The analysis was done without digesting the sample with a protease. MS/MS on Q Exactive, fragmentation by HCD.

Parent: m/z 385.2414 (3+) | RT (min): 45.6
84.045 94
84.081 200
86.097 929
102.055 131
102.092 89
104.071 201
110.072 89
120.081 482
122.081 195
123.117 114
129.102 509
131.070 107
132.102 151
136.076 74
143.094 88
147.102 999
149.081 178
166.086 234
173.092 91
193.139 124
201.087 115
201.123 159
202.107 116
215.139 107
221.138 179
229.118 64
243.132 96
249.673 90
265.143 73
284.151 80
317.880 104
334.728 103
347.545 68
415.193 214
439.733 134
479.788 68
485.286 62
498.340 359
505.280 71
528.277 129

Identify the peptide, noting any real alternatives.
- REEIKPIRL (secure)

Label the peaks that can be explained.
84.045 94 Imm-E-H2O
84.081 200 Imm-K-NH3
86.097 929 Imm-L/I
102.055 131 Imm-E
102.092 89 ?
104.071 201 ?
110.072 89 ?
120.081 482 ?
122.081 195 ?
123.117 114 ?
129.102 509 ?
131.070 107 ?
132.102 151 y(1)
136.076 74 ?
143.094 88 ?
147.102 999 ?
149.081 178 ?
166.086 234 ?
173.092 91 ?
193.139 124 ?
201.087 115 ?
201.123 159 ?
202.107 116 ?
215.139 107 ?
221.138 179 ?
229.118 64 ?
243.132 96 ?
249.673 90 y(4)++
265.143 73 ?
284.151 80 ?
317.880 104 ?
334.728 103 ?
347.545 68 ?
415.193 214 b(3)
439.733 134 ?
479.788 68 ?
485.286 62 ?
498.340 359 y(4)
505.280 71 ?
528.277 129 b(4)

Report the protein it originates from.
Carnitine O-palmitoyltransferase 1, liver isoform (CPT1A, P50416), residues 288 to 296.

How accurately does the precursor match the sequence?
Calc. m/z 385.2399, error +3.9 ppm.

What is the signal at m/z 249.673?
You are looking at y(4)++ at m/z 249.673, which corresponds to the last 4 residues (PIRL), charge 2+.

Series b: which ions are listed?
b3 and b4.